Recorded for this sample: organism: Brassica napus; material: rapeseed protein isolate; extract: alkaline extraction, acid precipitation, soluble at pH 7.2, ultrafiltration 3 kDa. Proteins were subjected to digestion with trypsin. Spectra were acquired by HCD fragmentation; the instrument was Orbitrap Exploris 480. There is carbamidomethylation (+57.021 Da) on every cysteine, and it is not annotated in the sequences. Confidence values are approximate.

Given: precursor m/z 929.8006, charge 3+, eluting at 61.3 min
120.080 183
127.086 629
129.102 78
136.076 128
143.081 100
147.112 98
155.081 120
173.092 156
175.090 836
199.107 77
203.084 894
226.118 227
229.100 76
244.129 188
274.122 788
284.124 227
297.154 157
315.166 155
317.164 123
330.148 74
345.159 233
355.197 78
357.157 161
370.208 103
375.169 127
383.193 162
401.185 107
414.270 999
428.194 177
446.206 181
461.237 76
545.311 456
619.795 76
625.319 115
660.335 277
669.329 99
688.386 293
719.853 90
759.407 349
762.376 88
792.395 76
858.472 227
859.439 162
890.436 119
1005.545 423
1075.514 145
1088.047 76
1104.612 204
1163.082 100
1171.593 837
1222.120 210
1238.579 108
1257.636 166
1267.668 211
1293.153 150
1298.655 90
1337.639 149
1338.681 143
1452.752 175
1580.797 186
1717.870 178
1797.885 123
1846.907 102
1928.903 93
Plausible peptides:
#1 AMAATPADVIEHQNAYVFVVDMPGIK [very strong]
Modifications: none; Calculated monoisotopic mass: 2786.3772 Da; Explained intensity: 81%; Bonds covered: 17 of 25; Protein: (rape) hypothetical protein (DARMORV10_C02P05570.1, A0A816KAA9); Location: 40-65; Species: Brassica napus; Precursor neutral mass: 2786.380 Da; Residues whose order the peaks leave open: A1-M2, P6-I10, N14-A15, P23-I25
Fragment annotation: 414.270: y4 | 203.084: b2 | 1171.593: y21^2+ | 175.090: a2 | 274.122: b3 | 127.086: int. PG-CO | 545.311: y5 | 1005.545: y9 | 759.407: y7 | 660.335: y6 | 345.159: b4 | 226.118: int. AAT-H2O | 858.472: y8 | 284.124: int. PAD | 1267.668: y11 | 1222.120: y22^2+ | 1104.612: y10 | 244.129: int. AAT | 1580.797: y14 | 120.080: imm. F | 446.206: b5 | 1717.870: y15 | 428.194: b5-H2O | 1452.752: y13 | 1257.636: y23^2+ | 383.193: int. PADV | 859.439: y15^2+ | 173.092: int. AT | 1293.153: y24^2+ | 136.076: imm. Y | 375.169: int. MAAT | 317.164: a4 | 155.081: int. PG | 625.319: int. PADVIE | 1846.907: y16 | 143.081: int. AA | 1163.082: y21-NH3^2+ | 147.112: y1 | 129.102: y1-H2O | 199.107: int. TP | 229.100: int. MP | 461.237: int. FVVD